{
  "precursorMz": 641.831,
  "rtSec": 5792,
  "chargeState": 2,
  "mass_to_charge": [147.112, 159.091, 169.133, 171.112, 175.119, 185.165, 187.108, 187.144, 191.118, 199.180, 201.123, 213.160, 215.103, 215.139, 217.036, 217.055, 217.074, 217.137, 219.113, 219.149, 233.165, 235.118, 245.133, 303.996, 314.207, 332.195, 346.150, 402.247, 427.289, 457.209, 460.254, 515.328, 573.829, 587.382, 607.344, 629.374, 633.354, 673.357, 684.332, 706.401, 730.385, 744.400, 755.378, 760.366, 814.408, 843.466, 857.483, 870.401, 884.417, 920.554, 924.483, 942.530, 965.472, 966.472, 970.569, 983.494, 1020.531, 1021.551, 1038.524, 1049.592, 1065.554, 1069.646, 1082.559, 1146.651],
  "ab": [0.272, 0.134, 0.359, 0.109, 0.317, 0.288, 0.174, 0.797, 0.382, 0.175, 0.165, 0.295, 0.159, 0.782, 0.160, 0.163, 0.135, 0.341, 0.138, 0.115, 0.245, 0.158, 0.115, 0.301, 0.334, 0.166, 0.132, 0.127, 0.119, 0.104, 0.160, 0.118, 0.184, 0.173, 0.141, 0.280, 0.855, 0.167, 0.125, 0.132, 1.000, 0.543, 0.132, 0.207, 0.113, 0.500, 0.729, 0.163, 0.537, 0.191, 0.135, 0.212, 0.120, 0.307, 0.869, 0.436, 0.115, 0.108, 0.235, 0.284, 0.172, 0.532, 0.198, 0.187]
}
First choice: LMNSMVAEFLK
Posterior probability: 90%
Elemental formula: C57H95N13O16S2 | Intensity explained: 7% | Bond coverage: 4 of 10 | Protein match: Adenylyl cyclase-associated protein (CAP2, A0A3Q1MG38)
Identified fragments:
147.112 → y1
217.137 → a2
245.133 → b2
607.344 → y5
924.483 → y8
1038.524 → y9
Likely interfering peptide: TLVLLDNLNLR/2 at m/z 642.39, with y1 175.119, b2 215.139, b3 314.207, y3 402.247, b4 427.289, y4 515.328, y5 629.374, y6 744.400, y7 857.483, y8 970.569

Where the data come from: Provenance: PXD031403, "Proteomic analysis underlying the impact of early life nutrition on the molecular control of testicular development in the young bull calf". Species sampled: Bos taurus. Experimental condition: material: testes parenchyma. The protein sample was treated with trypsin for digestion. Mass spectrometer Q Exactive, fragmentation HCD.